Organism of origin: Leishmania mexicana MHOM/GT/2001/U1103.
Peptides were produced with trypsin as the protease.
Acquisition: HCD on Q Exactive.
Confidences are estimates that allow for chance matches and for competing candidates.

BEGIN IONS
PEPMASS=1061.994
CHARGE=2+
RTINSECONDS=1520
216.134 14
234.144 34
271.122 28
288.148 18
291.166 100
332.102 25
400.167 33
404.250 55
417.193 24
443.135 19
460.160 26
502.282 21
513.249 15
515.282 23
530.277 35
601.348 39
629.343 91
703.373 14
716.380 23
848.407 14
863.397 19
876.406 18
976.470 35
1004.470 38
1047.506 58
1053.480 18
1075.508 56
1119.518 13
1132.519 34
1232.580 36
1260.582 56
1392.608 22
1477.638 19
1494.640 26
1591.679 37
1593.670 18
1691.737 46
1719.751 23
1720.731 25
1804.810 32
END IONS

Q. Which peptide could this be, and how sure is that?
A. MREIVSC[Carbamidomethyl]QAGQC[Carbamidomethyl]GNQIGSK (0.99)

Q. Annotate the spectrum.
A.
* 216.134 = y2-H2O
* 234.144 = y2
* 271.122 = b2-NH3
* 288.148 = b2
* 291.166 = y3
* 332.102 = internal C[Carbamidomethyl]GN
* 400.167 = b3-NH3
* 404.250 = y4
* 417.193 = b3
* 460.160 = internal QC[Carbamidomethyl]GN
* 502.282 = a4
* 513.249 = b4-NH3
* 515.282 = y5-NH3
* 530.277 = b4
* 601.348 = a5
* 629.343 = b5
* 703.373 = y7
* 716.380 = b6
* 848.407 = a7
* 863.397 = y8
* 876.406 = b7
* 976.470 = a8
* 1004.470 = b8
* 1047.506 = a9
* 1053.480 = parent-NH3^2
* 1075.508 = b9
* 1119.518 = y11
* 1132.519 = b10
* 1232.580 = a11
* 1260.582 = b11
* 1477.638 = b13
* 1494.640 = y14
* 1591.679 = b14
* 1691.737 = a15
* 1719.751 = b15

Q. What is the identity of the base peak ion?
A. The peak at m/z 291.166 is assigned to y3, which represents the last 3 residues (GSK), charge 1+.

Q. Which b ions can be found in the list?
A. b2, b3, b4, b5, b6, b7, b8, b9, b10, b11, b13, b14 and b15.

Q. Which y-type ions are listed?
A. y2, y3, y4, y7, y8, y11 and y14.